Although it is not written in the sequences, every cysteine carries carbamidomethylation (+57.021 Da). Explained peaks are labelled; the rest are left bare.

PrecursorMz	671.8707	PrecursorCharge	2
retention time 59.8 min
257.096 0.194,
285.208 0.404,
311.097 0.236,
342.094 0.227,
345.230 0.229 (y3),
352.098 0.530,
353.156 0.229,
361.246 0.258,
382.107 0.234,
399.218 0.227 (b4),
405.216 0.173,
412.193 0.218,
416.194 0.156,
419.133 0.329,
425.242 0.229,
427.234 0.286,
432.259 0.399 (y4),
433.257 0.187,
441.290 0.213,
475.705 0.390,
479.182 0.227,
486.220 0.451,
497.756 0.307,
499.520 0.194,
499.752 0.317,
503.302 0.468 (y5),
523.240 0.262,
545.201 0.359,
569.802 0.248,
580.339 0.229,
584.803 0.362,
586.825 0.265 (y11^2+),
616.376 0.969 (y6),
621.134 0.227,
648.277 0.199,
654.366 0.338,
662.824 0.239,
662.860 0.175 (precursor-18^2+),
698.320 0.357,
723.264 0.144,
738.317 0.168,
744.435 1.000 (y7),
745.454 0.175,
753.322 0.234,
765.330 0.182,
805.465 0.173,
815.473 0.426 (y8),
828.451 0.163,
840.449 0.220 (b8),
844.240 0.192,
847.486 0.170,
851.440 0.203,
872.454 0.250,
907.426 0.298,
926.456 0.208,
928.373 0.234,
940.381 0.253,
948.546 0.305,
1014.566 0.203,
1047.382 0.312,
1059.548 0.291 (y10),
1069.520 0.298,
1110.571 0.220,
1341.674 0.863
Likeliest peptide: GLLDEAQLASLGR - near certain
PTMs: none
Formula: C57H99N17O20
Mass error: +1.2 ppm
Explained intensity: 25%
Backbone bonds with an ion: 9 of 12
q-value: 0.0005
Species: Chlamydomonas reinhardtii
Residues the ladder does not order: G1-L2, L11-R13

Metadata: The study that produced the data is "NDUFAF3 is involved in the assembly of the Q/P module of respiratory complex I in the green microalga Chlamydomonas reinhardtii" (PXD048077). Taxonomy: Chlamydomonas reinhardtii. Sample details: material: purified mitochondria; extract: immunoprecipitation eluate. The digest was prepared with trypsin. Run on Q Exactive.